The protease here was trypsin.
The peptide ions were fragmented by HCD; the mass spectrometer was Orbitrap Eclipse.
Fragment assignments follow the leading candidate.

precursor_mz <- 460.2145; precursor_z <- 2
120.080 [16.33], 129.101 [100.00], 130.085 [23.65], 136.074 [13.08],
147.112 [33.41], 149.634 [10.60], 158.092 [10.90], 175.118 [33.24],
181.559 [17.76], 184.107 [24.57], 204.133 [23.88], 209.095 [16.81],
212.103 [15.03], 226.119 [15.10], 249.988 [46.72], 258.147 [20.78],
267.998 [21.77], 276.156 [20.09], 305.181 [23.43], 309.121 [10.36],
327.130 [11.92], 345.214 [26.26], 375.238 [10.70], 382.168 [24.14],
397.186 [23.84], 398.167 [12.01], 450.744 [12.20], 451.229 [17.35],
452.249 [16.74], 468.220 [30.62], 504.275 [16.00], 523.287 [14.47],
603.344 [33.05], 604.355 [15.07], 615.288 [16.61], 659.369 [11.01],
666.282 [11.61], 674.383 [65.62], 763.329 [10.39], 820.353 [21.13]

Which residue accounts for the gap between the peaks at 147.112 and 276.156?
The difference is 129.044, which corresponds to glutamate (E), residue mass 129.043.

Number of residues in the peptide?
9 residues long.

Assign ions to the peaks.
y1 +K (147.112) | y2 +E (276.156) | y6 (666.282) | y7 +P (763.329) | y7 2+ (382.168) | y8 +G (820.353) | y1-NH3 (130.085) | y2-H2O (258.147) | a2 (129.101)

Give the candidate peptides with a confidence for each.
  VGPTCADEK [99%]

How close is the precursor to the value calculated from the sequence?
Theory gives m/z 460.2131; the error is then +3.0 ppm.

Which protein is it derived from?
Agrin (AGRN, O00468), residues 1581 to 1589.

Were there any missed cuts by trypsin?
Missed sites: 0.

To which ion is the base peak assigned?
The identity of the m/z 129.101 peak is a2: the first 2 residues (VG), charge 1+, minus CO.